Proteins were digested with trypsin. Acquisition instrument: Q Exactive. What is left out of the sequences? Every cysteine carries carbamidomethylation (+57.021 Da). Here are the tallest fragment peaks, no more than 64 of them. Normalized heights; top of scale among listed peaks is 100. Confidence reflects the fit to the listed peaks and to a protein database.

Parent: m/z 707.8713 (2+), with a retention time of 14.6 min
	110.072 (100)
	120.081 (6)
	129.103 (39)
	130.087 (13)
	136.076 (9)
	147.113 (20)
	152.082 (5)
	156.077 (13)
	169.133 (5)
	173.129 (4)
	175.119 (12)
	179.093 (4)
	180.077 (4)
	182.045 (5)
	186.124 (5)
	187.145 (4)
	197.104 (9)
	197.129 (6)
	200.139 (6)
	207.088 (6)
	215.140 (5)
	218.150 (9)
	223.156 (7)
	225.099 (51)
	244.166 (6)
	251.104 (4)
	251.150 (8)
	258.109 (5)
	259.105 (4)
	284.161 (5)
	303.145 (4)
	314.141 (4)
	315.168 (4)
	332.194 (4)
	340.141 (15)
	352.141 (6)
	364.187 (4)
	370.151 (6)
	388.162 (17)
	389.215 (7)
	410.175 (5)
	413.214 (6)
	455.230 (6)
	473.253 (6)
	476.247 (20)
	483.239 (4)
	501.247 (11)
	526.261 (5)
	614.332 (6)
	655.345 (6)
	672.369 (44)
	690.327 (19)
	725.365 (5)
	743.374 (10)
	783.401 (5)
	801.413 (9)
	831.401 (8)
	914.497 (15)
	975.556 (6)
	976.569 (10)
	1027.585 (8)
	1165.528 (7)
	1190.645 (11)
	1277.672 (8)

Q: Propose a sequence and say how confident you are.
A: HSYILEPVSGNAK - high, 99%

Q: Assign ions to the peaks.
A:
mz,ion
110.072,H immonium
129.103,y1-18
130.087,y1-17
136.076,Y immonium
147.113,y1
169.133,internal PV-28
197.104,a2
197.129,internal PV
200.139,y2-18
207.088,b2-18
218.150,y2
225.099,b2
251.104,internal SY
259.105,internal SGN
284.161,internal PVS
315.168,y3-17
332.194,y3
364.187,internal SYI
370.151,b3-18
388.162,b3
389.215,y4
473.253,a4
476.247,y5
483.239,b4-18
501.247,b4
526.261,internal PVSGNA
614.332,b5
655.345,y7-17
672.369,y7
725.365,b6-18
743.374,b6
783.401,y8-18
801.413,y8
914.497,y9
1027.585,y10
1190.645,y11
1277.672,y12

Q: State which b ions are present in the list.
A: b2, b3, b4, b5 and b6.